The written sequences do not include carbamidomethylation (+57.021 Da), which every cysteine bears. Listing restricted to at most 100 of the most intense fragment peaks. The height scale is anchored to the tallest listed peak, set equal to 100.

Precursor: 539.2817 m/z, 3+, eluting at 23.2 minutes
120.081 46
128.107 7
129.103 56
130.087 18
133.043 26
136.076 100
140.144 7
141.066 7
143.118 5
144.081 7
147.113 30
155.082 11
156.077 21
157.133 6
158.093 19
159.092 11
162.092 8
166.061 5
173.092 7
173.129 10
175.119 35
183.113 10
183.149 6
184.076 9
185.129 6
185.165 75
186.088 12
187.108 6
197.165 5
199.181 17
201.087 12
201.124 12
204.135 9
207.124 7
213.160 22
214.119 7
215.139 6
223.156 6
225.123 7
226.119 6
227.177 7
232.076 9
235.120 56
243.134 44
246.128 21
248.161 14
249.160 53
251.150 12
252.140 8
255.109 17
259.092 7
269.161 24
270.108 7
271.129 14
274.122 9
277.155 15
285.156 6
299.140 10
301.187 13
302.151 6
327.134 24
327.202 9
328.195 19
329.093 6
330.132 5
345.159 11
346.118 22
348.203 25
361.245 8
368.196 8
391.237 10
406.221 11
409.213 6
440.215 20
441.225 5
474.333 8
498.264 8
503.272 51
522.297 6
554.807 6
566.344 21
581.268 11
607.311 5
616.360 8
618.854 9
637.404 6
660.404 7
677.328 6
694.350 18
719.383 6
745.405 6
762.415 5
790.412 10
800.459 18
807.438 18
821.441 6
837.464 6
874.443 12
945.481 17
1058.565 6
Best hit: LVNACLAEELPHIH 99%
PTMs: only the fixed ones
Elemental formula: C71H114N20O21S
Theoretical neutral mass: 1614.8188 Da
Bond coverage: 11 of 13
Protein: BolA-like protein 2 (BOLA2, Q9H3K6)
Species: Homo sapiens
Residues the ladder does not order: L1-V2, A4-C5
Fragment ions:
* 156.077 = y_1 +H
* 269.161 = y_2 +I
* 406.221 = y_3 +H
* 503.272 = y_4 +P
* 252.140 = y_4++
* 616.360 = y_5 +L
* 745.405 = y_6 +E
* 874.443 = y_7 +E
* 945.481 = y_8 +A
* 1058.565 = y_9 +L
* 213.160 = b_2 +LV
* 327.202 = b_3 +N
* 251.150 = y_2-H2O
* 185.165 = a_2
* 133.043 = Imm-C(cam)

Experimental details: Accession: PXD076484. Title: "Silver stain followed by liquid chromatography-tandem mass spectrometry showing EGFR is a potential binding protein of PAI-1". The sample comes from Homo sapiens. The digestion used trypsin. The instrument in this experiment was Q Exactive Plus; ions were fragmented by HCD.